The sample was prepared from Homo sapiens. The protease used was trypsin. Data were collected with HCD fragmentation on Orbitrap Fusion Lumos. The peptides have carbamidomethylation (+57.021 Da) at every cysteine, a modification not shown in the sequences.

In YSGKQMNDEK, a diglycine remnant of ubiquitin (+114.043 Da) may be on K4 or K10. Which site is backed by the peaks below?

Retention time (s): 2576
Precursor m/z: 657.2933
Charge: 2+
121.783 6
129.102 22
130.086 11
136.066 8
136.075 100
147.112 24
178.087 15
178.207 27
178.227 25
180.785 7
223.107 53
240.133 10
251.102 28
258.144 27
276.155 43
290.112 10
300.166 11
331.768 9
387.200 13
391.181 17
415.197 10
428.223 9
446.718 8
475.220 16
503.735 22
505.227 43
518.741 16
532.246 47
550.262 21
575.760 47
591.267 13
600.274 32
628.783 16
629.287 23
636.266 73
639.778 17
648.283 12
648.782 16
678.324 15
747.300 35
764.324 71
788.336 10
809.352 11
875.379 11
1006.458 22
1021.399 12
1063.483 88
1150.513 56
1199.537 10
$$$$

The ions y2 at 276.155, y5 at 636.266 and y6 at 764.324 fit K4 and not K10. The peptide is YSGK(gg)QMNDEK; the site is K4.

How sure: 99%
Ions assigned: 136.075 = immonium Y; 1063.483 = y8; 636.266 = y5; 764.324 = y6; 1150.513 = y9; 223.107 = a2; 532.246 = y8^2; 575.760 = y9^2; 276.155 = y2; 505.227 = y4; 747.300 = y6-NH3; 251.102 = b2; 258.144 = y2-H2O; 147.112 = y1; 503.735 = y7^2; 1006.458 = y7; 129.102 = y1-H2O; 550.262 = b4; 391.181 = y3; 648.782 = precursor-NH3^2; 678.324 = b5; 387.200 = internal SGK(gg); 1021.399 = b8-NH3; 648.283 = precursor-H2O^2; 130.086 = y1-NH3; 809.352 = b6; 300.166 = internal GK(gg); 290.112 = b3-H2O; 428.223 = internal GK(gg)Q